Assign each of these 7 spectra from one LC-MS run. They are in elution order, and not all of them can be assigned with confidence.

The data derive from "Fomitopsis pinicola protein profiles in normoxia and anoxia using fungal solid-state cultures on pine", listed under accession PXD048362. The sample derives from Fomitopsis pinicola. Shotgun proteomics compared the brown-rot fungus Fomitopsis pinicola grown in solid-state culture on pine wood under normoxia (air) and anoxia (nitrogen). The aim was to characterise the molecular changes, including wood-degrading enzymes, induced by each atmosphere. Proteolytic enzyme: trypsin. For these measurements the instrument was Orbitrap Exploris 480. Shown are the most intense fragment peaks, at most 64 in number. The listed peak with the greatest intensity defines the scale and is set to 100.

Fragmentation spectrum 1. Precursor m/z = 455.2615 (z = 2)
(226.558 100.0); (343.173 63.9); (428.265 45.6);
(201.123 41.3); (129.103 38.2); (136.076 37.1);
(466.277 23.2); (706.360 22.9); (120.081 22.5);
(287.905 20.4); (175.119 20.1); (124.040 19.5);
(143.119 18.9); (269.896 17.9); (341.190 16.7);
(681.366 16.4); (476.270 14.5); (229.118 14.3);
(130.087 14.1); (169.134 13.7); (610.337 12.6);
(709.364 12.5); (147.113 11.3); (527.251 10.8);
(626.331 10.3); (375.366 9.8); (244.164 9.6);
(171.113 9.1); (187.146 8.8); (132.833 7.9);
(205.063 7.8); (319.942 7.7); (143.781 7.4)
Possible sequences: {"GIIVGEHGK": "80%"}
Matched peaks: y1-H2O+ at 129.103; a2+ at 143.119; y3+ at 341.190; y1-NH3+ at 130.087; y1+ at 147.113; y5+ at 527.251; y6+ at 626.331; b2+ at 171.113

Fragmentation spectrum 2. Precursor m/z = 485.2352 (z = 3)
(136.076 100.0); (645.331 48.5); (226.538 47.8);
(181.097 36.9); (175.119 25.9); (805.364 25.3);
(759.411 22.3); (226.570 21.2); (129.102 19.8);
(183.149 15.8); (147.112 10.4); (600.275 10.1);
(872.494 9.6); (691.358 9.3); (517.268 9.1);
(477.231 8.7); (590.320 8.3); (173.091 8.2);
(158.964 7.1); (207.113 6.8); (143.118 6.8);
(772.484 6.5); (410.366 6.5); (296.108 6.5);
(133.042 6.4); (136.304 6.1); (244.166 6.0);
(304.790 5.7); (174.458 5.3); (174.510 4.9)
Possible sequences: no peptide assigned

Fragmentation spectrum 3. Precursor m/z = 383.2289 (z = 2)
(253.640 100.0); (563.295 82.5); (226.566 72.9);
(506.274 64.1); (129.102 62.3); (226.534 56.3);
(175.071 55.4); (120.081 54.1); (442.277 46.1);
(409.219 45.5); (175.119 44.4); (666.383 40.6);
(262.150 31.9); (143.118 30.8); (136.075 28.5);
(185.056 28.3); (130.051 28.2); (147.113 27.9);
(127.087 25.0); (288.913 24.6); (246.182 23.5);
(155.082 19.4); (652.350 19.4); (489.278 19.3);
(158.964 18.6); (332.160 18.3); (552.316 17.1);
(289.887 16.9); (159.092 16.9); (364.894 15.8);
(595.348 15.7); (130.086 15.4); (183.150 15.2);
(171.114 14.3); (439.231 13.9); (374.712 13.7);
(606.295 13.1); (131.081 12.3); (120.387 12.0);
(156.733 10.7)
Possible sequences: {"VATTFVK": "55%"}
Matched peaks: y1-H2O+ at 129.102; F immonium at 120.081; y6+ at 666.383; a2+ at 143.118; y1+ at 147.113; y2+ at 246.182; y5+ at 595.348; y1-NH3+ at 130.086; b2+ at 171.114

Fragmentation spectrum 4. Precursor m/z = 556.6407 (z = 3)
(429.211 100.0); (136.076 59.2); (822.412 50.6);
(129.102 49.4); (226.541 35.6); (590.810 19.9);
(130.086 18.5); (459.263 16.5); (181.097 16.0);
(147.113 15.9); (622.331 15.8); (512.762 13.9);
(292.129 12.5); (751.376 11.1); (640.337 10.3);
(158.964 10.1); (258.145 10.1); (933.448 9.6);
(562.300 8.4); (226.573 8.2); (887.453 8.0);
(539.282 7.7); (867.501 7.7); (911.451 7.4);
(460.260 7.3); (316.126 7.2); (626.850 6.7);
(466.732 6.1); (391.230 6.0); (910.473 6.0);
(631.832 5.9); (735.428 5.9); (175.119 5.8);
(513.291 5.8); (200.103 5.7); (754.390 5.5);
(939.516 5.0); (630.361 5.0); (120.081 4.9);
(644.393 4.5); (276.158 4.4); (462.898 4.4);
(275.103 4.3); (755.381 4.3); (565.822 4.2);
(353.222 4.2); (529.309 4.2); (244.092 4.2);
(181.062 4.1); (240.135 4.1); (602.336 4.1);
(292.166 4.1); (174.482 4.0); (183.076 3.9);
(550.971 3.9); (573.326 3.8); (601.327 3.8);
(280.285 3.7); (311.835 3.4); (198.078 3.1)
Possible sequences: no reliable match

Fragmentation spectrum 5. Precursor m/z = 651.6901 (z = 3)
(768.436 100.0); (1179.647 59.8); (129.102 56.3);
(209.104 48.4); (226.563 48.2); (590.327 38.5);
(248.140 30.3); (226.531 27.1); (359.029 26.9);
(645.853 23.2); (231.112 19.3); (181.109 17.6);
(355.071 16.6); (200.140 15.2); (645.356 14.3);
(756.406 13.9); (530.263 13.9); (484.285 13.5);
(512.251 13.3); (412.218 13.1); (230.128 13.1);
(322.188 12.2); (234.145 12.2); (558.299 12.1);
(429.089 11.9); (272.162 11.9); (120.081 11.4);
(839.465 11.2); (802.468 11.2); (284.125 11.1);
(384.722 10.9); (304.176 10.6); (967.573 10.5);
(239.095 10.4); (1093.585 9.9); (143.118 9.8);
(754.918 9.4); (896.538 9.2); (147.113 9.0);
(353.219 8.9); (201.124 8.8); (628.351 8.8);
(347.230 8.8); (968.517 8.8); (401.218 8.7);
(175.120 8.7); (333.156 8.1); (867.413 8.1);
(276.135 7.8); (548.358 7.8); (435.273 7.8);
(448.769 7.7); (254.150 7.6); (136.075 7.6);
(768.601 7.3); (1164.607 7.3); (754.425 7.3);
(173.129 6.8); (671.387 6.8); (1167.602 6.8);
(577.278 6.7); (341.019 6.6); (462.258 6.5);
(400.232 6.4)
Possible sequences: {"KPAPLGYTNDKGHNTLVK": "55%"}
Matched peaks: y7+ at 768.436; y1-H2O+ at 129.102; y7++ at 384.722; y8+ at 896.538; y1+ at 147.113; y8++ at 448.769; Y immonium at 136.075

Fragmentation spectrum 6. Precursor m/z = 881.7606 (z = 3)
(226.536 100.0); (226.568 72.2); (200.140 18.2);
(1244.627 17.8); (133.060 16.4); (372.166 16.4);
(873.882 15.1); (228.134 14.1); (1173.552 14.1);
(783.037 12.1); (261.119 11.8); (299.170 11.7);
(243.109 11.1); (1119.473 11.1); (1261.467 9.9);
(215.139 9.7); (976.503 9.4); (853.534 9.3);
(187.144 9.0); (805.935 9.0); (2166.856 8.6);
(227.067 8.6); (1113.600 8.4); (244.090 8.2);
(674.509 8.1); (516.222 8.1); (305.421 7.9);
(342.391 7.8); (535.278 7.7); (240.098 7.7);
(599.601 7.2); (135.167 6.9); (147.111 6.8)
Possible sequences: none found

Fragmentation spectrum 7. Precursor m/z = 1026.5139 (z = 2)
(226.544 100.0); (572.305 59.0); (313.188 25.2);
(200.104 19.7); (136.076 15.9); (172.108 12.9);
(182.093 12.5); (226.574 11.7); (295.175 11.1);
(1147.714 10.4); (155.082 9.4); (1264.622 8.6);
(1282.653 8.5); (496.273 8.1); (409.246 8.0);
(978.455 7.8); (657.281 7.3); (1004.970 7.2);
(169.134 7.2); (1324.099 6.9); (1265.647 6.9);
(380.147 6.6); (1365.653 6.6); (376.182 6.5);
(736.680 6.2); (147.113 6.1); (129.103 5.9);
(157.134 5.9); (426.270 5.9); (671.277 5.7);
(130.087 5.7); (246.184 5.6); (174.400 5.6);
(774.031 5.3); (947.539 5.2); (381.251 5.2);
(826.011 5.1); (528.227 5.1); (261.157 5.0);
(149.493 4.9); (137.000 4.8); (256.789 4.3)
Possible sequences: {"VPESDEITSFYLVPVDGGK": "90%"}
Matched peaks: y6+ at 572.305; Y immonium at 136.076; y12+ at 1282.653; b6+ at 657.281; a2+ at 169.134; y12-NH3+ at 1265.647; y4+ at 376.182; y1+ at 147.113; y1-H2O+ at 129.103; y1-NH3+ at 130.087; b5+ at 528.227; y3+ at 261.157